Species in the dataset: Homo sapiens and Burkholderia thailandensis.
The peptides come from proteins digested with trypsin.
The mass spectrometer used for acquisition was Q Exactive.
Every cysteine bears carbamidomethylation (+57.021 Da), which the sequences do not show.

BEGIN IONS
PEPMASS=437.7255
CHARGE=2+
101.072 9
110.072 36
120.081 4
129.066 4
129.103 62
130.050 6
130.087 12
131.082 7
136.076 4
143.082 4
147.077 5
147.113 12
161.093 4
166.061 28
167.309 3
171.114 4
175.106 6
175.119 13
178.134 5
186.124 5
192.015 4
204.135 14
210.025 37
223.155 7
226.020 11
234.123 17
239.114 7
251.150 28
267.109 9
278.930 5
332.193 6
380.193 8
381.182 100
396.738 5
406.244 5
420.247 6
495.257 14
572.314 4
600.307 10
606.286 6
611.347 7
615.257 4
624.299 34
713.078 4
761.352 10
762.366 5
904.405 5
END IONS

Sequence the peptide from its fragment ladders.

The 2+ precursor ion, m/z 437.7255, has neutral mass 873.436 Da.

We read the y series from the C-terminus, starting from water plus a proton (19.018):
y1 147.113: +128.095 = K
y2 204.135: +57.022 = G
y3 332.193: +128.058 = Q
y4 495.257: +163.064 = Y
y5 624.299: +129.042 = E
y6 761.352: +137.053 = H
MH+ exceeds the last y ion by 113.09, corresponding to L/I

b ions, from the N-terminus, starting at a proton (1.007):
b2 251.150: +250.143 = a gap that could be H + L/I
b3 380.193: +129.043 = E

The matched peptide is IHEYQGK, calculated mass 873.434 Da. Caveat: nothing in these steps tells L from I.

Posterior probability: 0.99
Peak assignments:
381.18  y6^2
129.10  y1-H2O
110.07  imm H
624.30  y5
251.15  b2
495.26  y4
204.14  y2
130.09  y1-NH3
147.11  y1
761.35  y6
101.07  imm Q
267.11  int. HE
380.19  b3
239.11  int. HE-CO
223.16  a2
332.19  y3
606.29  y5-H2O
186.12  y2-H2O
136.08  imm Y